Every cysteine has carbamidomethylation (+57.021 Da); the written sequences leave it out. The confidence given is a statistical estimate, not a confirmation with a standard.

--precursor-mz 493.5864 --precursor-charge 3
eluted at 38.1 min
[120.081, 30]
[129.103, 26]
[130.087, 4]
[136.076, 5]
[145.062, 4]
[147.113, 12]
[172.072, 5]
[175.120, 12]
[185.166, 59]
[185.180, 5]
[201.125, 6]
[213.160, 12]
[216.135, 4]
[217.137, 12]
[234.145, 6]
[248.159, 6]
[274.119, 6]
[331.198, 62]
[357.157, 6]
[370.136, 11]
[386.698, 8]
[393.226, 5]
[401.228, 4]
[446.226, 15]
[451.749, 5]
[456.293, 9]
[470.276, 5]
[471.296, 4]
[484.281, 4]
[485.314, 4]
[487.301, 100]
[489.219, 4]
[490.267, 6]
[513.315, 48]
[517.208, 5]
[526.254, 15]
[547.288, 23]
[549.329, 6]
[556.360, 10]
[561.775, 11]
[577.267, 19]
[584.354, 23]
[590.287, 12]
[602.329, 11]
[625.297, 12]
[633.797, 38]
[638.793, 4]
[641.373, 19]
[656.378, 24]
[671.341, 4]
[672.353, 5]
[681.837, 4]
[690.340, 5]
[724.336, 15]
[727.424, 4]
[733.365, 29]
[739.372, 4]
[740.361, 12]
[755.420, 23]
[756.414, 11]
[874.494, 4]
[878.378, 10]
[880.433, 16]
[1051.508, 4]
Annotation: 175.120 y_1; 487.301 y_4; 602.329 y_5; 733.365 y_6; 880.433 y_7; 1051.508 y_9; 526.254 y_9++; 561.775 y_10++; 590.287 y_11++; 633.797 y_12++; 690.340 y_13++; 213.160 b_2; 470.276 y_4-NH3; 625.297 y_12-NH3++; 681.837 y_13-NH3++; 185.166 a_2; 145.062 internal SG; 172.072 internal GN; 201.125 internal LS; 216.135 internal SK; 120.081 Imm-F
Possible sequences: {"VLSGAGNFMDPSKR": 0.99}
Modified residues: none
Molecular formula: C63H103N19O20S
Monoisotopic mass: 1477.7347 Da
Error: +1.8 ppm
Explained intensity: 44%
Protein: Tartrate-resistant acid phosphatase type 5 (ACP5, P13686)
Position in protein: 256-269
Species: Homo sapiens
Order not shown by the fragments: G6-N7, P11-K13

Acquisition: Sample origin: Homo sapiens. Dissociation method: HCD.